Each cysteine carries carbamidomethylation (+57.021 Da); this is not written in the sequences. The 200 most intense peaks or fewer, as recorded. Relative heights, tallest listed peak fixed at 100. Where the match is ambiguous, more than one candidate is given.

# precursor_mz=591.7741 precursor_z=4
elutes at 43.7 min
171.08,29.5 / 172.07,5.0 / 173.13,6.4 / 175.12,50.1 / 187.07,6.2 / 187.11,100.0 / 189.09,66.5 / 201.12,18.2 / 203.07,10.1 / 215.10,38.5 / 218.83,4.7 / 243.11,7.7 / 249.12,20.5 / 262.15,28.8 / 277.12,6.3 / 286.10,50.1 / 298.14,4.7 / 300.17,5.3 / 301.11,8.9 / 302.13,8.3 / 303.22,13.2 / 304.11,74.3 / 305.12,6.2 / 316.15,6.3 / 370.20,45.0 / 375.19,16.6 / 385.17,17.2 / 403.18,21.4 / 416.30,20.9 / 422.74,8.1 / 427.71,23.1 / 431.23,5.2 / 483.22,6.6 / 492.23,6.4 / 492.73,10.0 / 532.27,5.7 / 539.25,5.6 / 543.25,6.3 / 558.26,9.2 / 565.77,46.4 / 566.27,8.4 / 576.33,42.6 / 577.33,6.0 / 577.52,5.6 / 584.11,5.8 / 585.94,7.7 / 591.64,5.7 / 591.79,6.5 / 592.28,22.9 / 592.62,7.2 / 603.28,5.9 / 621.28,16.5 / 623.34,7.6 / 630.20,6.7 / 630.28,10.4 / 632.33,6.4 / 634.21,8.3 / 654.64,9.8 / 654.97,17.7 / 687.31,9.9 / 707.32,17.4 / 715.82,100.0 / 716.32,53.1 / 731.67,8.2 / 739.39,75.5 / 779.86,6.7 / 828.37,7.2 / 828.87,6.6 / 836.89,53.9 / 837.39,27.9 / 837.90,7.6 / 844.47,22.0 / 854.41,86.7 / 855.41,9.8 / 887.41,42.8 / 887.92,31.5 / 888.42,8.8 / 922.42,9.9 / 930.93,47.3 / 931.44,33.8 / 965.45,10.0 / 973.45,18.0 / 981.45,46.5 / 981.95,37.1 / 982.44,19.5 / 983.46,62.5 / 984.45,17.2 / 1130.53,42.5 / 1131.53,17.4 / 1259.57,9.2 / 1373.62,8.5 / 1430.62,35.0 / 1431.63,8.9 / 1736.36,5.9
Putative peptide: TSDVTSTK[+114.0429]GNEFEDYCLKR
Certainty: 99%
Calculated mass: 2363.0700 Da; Share of listed intensity explained: 88%; Cleavages seen: 17 of 18; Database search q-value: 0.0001; Taxon: Mus musculus; Observed mass: 2363.067 Da; Residues whose order the peaks leave open: T1-S2
Peak annotations:
* 175.12 = y1
* 303.22 = y2
* 416.30 = y3
* 576.33 = y4
* 739.39 = y5
* 370.20 = y5++
* 854.41 = y6
* 427.71 = y6++
* 983.46 = y7
* 492.23 = y7++
* 1130.53 = y8
* 565.77 = y8++
* 1259.57 = y9
* 630.28 = y9++
* 1373.62 = y10
* 687.31 = y10++
* 1430.62 = y11
* 715.82 = y11++
* 836.89 = y12++
* 558.26 = y12+++
* 887.41 = y13++
* 930.93 = y14++
* 981.45 = y15++
* 654.64 = y15+++
* 189.09 = b2
* 304.11 = b3
* 403.18 = b4
* 965.45 = y7-H2O
* 483.22 = y7-H2O++
* 621.28 = y9-H2O++
* 707.32 = y11-NH3++
* 828.37 = y12-NH3++
* 922.42 = y14-NH3++
* 171.08 = b2-H2O
* 286.10 = b3-H2O
* 385.17 = b4-H2O
* 973.45 = b9-H2O
* 375.19 = a4
* 172.07 = internal GN
* 173.13 = internal VT-CO
* 187.11 = internal DV-CO
* 201.12 = internal VT
* 203.07 = internal SD
* 215.10 = internal DV
* 249.12 = internal EF-CO
* 277.12 = internal EF
* 298.14 = internal DVT-H2O
* 300.17 = internal K[+114.0429]G
* 301.11 = internal GNE
* 302.13 = internal SDV
* 316.15 = internal DVT
* 431.23 = internal STK[+114.0429]
* 532.27 = internal TSTK[+114.0429]
* 543.25 = internal K[+114.0429]GNE
* 305.12 = b3 isotope
* 566.27 = y8++ isotope
* 577.33 = y4 isotope
* 654.97 = y15+++ isotope
* 716.32 = y11++ isotope
* 828.87 = y12-NH3++ isotope
* 837.39 = y12++ isotope
* 855.41 = y6 isotope
* 887.92 = y13++ isotope
* 888.42 = y13++ 2nd isotope
* 931.44 = y14++ isotope
* 981.95 = y15++ isotope
* 1131.53 = y8 isotope
* 1431.63 = y11 isotope

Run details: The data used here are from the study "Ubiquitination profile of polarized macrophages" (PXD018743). The specimen is from Mus musculus. The sample: material: macrophages; treatment: lipopolysaccharide; extract: K-ε-GG ubiquitin remnant peptide enrichment. Digestion of the proteins employed trypsin. Instrument = Q Exactive; fragmentation = HCD.